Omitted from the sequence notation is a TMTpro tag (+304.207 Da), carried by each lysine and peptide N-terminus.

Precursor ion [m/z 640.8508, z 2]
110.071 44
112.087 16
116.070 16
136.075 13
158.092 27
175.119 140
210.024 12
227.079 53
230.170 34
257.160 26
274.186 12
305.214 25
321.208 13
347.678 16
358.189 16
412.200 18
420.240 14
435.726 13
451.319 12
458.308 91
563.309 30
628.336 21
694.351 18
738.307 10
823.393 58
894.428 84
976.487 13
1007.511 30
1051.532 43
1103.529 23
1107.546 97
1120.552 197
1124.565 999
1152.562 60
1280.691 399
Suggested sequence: GSNMEAIVR (confident)
Modifications: only the fixed ones
Theoretical neutral mass: 1279.6879 Da
Error: -0.7 ppm
Backbone bonds with an ion: 6 of 8
Observed mass: 1279.687 Da
Peak assignments: Imm-R-NH3 = 112.09, y1-NH3 = 158.09, y1 = 175.12, y2-NH3 = 257.16, y2 = 274.19, intact tag = 305.21, y4 = 458.31, b3 = 563.31, b4 = 694.35, b5 = 823.39, b6 = 894.43, b7 = 1007.51, prec = 1280.69

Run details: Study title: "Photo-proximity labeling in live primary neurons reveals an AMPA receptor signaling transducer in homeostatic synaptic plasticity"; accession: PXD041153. The sample: organism: Rattus norvegicus; material: primary neurons. The sample was digested using trypsin. Acquisition was done on Orbitrap Exploris 480. Note that fragments of known charge are reported as if singly charged.